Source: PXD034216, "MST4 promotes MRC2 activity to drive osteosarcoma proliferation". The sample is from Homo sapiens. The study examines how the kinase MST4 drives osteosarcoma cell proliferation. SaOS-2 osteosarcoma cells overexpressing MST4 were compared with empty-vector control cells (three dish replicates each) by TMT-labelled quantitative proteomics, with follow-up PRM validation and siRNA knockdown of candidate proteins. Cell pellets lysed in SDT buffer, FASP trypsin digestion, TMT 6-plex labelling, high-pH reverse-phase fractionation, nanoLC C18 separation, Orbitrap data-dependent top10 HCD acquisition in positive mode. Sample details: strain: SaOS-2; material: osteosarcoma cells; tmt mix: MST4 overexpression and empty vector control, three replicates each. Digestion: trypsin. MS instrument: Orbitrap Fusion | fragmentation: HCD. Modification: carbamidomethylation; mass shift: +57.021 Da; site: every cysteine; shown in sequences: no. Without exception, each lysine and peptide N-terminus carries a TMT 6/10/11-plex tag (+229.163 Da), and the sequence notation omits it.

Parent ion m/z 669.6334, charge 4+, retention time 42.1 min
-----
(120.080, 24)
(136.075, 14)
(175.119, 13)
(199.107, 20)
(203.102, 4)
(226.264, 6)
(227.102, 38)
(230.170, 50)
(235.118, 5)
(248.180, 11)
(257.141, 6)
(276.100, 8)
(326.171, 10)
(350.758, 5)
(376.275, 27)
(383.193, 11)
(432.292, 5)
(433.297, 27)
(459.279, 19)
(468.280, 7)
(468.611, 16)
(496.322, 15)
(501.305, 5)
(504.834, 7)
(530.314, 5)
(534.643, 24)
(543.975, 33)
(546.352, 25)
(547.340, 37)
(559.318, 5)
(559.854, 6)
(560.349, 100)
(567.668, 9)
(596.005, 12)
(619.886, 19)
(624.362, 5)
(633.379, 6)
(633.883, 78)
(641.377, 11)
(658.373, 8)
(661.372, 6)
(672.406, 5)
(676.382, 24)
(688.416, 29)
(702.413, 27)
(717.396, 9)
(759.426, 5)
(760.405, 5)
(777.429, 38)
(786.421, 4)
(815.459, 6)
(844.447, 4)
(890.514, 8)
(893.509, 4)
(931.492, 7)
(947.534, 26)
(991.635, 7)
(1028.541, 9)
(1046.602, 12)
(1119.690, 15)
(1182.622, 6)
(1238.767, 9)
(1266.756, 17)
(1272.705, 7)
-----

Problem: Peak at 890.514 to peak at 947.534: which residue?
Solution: The interval measures 57.020 and matches glycine (G), residue mass 57.021.

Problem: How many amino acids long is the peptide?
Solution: Number of residues: 18.

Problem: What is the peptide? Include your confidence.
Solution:
1. KLYGAQFHPEVGLTENGK, secure

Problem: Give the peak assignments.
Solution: imm(F) at 120.08, imm(Y) at 136.08, int PE-CO at 199.11, int PE at 227.10, whole tag at 230.17, int HP at 235.12, int PEV at 326.17, b2(2+) at 350.76, y1 at 376.28, int PEVG at 383.19, b3(2+) at 432.29, y2 at 433.30, b8(3+) at 468.61, b5(2+) at 496.32, y3-NH3 at 530.31, b10(3+) at 543.98, y3 at 547.34, b6(2+) at 560.35, b12(3+) at 596.01, b7(2+) at 633.88, y4-H2O at 658.37, y4 at 676.38, b8(2+) at 702.41, y5-NH3 at 760.41, y5 at 777.43, b10(2+) at 815.46, y6 at 890.51, b12(2+) at 893.51, y7 at 947.53, b5 at 991.64, y8 at 1046.60, b6 at 1119.69, a7 at 1238.77, b7 at 1266.76, y10 at 1272.71

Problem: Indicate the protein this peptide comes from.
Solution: GMP synthase [glutamine-hydrolyzing] (GMPS, P49915), residues 183 to 200.

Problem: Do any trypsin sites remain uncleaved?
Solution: The enzyme failed to cut after K1, giving a count of 1.